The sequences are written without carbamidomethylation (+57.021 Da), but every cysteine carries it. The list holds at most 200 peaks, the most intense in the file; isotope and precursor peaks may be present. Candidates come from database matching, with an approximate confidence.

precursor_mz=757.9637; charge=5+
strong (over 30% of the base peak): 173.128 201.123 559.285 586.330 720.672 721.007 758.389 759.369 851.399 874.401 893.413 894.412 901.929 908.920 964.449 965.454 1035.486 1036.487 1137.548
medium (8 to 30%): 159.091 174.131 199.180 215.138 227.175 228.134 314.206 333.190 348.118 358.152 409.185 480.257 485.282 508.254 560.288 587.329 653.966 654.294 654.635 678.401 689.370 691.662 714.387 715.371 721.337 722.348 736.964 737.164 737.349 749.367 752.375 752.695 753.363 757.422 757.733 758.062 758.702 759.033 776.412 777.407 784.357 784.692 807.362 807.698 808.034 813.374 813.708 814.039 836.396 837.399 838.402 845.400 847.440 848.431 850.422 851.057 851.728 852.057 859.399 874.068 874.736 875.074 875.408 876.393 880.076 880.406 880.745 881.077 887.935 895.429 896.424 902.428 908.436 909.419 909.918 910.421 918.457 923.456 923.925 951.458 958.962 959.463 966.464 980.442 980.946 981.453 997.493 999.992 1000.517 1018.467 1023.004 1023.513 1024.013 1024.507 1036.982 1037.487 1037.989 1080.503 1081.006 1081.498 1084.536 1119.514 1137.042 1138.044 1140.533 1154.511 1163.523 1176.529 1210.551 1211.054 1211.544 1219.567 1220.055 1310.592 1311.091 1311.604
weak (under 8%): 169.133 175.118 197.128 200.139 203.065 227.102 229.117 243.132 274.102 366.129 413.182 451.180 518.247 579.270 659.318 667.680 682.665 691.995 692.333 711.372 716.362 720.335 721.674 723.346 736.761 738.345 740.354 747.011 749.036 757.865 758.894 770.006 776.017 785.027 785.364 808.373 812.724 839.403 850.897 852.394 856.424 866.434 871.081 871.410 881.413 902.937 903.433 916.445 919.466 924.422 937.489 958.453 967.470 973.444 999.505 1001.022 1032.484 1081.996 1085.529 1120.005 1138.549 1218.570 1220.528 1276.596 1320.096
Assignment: SLLEDEAARVGGANHSHATQDLYDSIAAGNYPEWK
Match confidence: highly likely, 90%
PTMs: none
Share of listed intensity explained: 43%
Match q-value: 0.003
Neutral mass: 3784.782 Da
Order taken from the database: S1-L2, E4-A18, Q20-D21, N30-Y31, P32-E33, W34-K35
Annotation: immonium W 159.091 | a2 173.128 | a2 13C 174.131 | internal-LL-CO 199.180 | b2 201.123 | internal-DS 203.065 | internal-LE-CO 215.138 | internal-PE 227.102 | internal-LL 227.175 | internal-DL 229.117 | internal-LE 243.132 | b3 314.206 | y2 333.190 | internal-YDS-H2O 348.118 | internal-YDS 366.129 | internal-PEW 413.182 | y9++ 518.247 | y4 559.285 | y4 13C 560.288 | b21+++ 720.672 | b21+++ 13C 721.007 | b21+++ 13C2 721.337 | b21+++ 13C3 721.674 | b23+++ 812.724 | y6 836.396 | y6 13C 837.399 | y6 13C2 838.402 | y6 13C3 839.403 | b24+++ 851.057 | b24+++ 13C 851.399 | b24+++ 13C2 851.728 | b24+++ 13C3 852.057 | y7-NH3 876.393 | b25+++ 880.076 | b25+++ 13C 880.406 | b25+++ 13C2 880.745 | b25+++ 13C3 881.077 | y7 893.413 | y7 13C 894.412 | b18++ 908.436 | b19++ 958.962 | b19++ 13C 959.463 | y8 964.449 | y8 13C 965.454 | y8 13C2 966.464 | y8 13C3 967.470 | y9-NH3 1018.467 | y9 1035.486 | y9 13C 1036.487 | y9 13C2 1037.487 | b21++ 1080.503 | b21++ 13C 1081.006 | b22++ 1137.042 | b22++ 13C 1137.548 | b22++ 13C2 1138.044 | b22++ 13C3 1138.549 | b23++ 1218.570 | b25-H2O++ 1310.592 | b25-H2O++ 13C 1311.091 | b25-H2O++ 13C2 1311.604

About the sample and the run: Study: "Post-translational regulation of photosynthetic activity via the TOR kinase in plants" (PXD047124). The sample was taken from Nicotiana benthamiana. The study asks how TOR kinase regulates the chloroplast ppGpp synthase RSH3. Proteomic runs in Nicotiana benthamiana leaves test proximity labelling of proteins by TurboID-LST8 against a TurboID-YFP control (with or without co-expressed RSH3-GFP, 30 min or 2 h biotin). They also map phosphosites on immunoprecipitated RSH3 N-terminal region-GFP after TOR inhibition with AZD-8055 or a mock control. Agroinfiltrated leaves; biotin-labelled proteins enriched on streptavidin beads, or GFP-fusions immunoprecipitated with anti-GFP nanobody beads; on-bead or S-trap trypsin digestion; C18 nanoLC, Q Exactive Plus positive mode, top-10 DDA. The sample: material: leaf; treatment: vehicle (DMSO). The digestion used trypsin. The technique used to fragment the peptides was HCD.